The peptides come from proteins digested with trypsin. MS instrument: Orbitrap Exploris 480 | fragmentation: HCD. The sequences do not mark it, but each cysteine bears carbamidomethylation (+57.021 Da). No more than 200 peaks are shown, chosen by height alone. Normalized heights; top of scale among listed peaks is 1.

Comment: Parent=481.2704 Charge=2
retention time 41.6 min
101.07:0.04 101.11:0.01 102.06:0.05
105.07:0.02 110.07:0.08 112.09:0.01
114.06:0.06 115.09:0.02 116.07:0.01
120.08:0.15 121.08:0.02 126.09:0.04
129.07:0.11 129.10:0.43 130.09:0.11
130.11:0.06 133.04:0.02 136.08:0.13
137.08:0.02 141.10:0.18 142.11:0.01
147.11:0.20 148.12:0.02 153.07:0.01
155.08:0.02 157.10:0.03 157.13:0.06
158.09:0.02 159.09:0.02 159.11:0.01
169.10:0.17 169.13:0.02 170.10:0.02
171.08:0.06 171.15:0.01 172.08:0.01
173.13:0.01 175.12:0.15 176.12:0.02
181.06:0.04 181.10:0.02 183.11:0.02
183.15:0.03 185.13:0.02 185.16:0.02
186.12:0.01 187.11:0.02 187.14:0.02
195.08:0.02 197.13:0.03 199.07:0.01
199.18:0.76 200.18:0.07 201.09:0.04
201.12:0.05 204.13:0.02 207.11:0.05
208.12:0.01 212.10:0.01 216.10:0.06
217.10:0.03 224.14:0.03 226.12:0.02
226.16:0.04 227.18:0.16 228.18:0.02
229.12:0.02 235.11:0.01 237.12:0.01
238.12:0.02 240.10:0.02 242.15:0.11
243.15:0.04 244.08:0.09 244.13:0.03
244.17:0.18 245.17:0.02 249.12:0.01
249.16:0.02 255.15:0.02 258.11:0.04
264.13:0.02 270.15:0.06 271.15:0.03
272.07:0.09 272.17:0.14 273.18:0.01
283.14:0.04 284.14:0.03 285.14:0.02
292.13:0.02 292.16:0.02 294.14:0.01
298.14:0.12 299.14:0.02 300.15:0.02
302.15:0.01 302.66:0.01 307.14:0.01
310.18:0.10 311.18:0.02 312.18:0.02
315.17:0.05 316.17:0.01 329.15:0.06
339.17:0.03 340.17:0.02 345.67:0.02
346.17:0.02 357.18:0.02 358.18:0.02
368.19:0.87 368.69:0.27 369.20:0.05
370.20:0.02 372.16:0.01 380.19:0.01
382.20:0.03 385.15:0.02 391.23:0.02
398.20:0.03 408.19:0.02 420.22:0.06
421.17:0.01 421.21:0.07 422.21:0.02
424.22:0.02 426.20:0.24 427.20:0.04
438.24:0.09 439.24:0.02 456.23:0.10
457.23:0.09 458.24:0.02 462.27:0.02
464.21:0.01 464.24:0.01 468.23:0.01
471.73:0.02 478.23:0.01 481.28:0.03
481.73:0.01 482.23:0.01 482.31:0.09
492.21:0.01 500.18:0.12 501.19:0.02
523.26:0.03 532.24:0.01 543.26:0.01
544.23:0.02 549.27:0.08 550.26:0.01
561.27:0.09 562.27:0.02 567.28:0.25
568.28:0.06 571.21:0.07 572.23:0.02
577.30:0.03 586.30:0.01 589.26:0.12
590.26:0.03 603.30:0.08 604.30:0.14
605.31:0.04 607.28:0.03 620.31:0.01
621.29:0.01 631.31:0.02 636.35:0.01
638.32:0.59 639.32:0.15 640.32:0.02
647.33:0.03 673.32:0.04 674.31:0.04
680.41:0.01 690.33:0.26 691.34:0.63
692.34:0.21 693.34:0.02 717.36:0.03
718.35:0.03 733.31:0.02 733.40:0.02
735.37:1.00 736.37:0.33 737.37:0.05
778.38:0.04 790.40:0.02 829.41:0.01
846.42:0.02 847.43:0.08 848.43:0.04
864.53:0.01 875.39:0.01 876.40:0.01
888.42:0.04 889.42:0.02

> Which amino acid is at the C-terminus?
Residue: lysine (K).

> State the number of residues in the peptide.
Number of residues: 8.

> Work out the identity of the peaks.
[(147.11, "y1"), (310.18, "y2"), (438.24, "y3"), (567.28, "y4"), (638.32, "y5"), (735.37, "y6"), (368.19, "y6²⁺"), (227.18, "b2"), (129.10, "y1-H2O"), (130.09, "y1-NH3"), (292.16, "y2-H2O"), (420.22, "y3-H2O"), (421.21, "y3-NH3"), (549.27, "y4-H2O"), (620.31, "y5-H2O"), (621.29, "y5-NH3"), (717.36, "y6-H2O"), (199.18, "a2"), (141.10, "int PA-CO"), (169.10, "int PA"), (201.09, "int AE"), (240.10, "int EQ-H2O"), (258.11, "int EQ"), (264.13, "int QY-CO"), (292.13, "int QY"), (298.14, "int PAE"), (329.15, "int AEQ"), (421.17, "int EQY"), (426.20, "int PAEQ"), (492.21, "int AEQY"), (589.26, "int PAEQY"), (101.07, "imm. Q"), (101.11, "imm. K"), (102.06, "imm. E"), (136.08, "imm. Y"), (130.11, "y1-H2O iso1"), (137.08, "imm. Y iso1"), (142.11, "int PA-CO iso1"), (148.12, "y1 iso1"), (170.10, "int PA iso1"), (200.18, "a2 iso1"), (228.18, "b2 iso1"), (299.14, "int PAE iso1"), (311.18, "y2 iso1"), (368.69, "y6²⁺ iso1"), (422.21, "y3-NH3 iso1"), (427.20, "int PAEQ iso1"), (439.24, "y3 iso1"), (568.28, "y4 iso1"), (590.26, "int PAEQY iso1"), (639.32, "y5 iso1"), (640.32, "y5 iso2"), (736.37, "y6 iso1"), (737.37, "y6 iso2")]

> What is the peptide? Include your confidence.
1) LLPAEQYK | 0.99

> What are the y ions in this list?
y1, y2, y3, y4, y5 and y6.

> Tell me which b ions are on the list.
b2.

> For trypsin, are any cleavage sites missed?
Missed sites: 0.

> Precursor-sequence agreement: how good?
The calculated m/z is 481.2713, so the error is -1.9 ppm.